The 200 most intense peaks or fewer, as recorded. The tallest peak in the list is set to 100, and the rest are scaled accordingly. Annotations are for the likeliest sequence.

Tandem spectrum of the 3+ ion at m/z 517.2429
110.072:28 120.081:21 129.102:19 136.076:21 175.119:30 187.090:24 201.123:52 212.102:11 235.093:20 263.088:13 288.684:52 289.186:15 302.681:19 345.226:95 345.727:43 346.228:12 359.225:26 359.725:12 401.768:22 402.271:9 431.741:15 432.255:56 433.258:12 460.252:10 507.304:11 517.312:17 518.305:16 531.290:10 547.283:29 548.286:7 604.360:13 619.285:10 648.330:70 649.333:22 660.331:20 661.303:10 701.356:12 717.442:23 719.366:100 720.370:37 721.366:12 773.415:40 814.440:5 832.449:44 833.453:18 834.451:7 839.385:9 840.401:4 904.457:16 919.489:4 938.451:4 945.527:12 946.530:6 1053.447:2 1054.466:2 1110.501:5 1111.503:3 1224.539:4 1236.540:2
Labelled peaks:
175.119: y1 +R
432.255: y3 +EK
839.385: y6 +DEY
938.451: y7 +V
1110.501: y9 +GD
1224.539: y10 +N
661.303: y11^2 +P
201.123: a2
136.076: imm. Y
433.258: y3 iso1
1111.503: y9 iso1
Hits: {"DLPNGDVDEYEKR": "firm"}
Mods: none
Precursor mass error: +0.8 ppm
Intensity explained: 17%
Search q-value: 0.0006
Protein: ATP-dependent RNA helicase DDX50 (Ddx50, Q99MJ9)
Position in protein: 94-106
Observed mass: 1548.707 Da
Residues the ladder does not order: D1-L2, G5-D6, D8-Y10, E11-K12
Looks chimeric with: HGKAPILIATDVASR [z=3] - y5 547.283, y6 648.330, b7 717.442, y7 719.366, y8 832.449, y9 945.527

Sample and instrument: Sample organism: Mus musculus. Conditions of this sample: material: nuclear extract; extract: GFP-trap immunoprecipitate. Digestion protease: trypsin. Peptides were fragmented with HCD and the spectra were recorded on Q Exactive HF-X.